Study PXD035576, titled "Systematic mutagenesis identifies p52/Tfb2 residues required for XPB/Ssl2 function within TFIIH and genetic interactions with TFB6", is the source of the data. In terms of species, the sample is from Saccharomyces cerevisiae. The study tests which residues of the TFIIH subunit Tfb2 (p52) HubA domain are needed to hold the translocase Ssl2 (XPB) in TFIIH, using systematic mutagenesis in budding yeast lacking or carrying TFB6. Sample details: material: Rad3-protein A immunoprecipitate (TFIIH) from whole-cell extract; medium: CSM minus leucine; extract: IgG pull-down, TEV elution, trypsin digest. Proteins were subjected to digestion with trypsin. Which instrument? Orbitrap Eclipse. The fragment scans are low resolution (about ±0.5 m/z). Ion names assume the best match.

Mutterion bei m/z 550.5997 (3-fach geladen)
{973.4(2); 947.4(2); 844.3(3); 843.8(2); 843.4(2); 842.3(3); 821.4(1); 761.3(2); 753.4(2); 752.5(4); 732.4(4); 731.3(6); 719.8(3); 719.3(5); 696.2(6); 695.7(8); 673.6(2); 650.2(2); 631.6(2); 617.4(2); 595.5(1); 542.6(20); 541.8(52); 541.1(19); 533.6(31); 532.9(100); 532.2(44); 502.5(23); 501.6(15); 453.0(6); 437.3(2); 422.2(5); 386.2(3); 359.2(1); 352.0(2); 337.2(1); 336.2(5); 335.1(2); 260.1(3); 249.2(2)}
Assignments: y2+ 260.1, y4+ 502.5, y5+ 617.4, y6+ 731.3, y8+ 947.4, y9++ 532.2, b4+ 501.6
Ranking: {"KKDESDSENDIEIK": "secure"}
Modified residues: none; Calculated mass: 1648.7792 Da; Error: -1.2 ppm; Intensity explained: 24%; Bond coverage: 7 of 13; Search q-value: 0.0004; Protein: Nucleoporin NUP2 (NUP2, P32499); Residues: 199-212; Taxon: Saccharomyces cerevisiae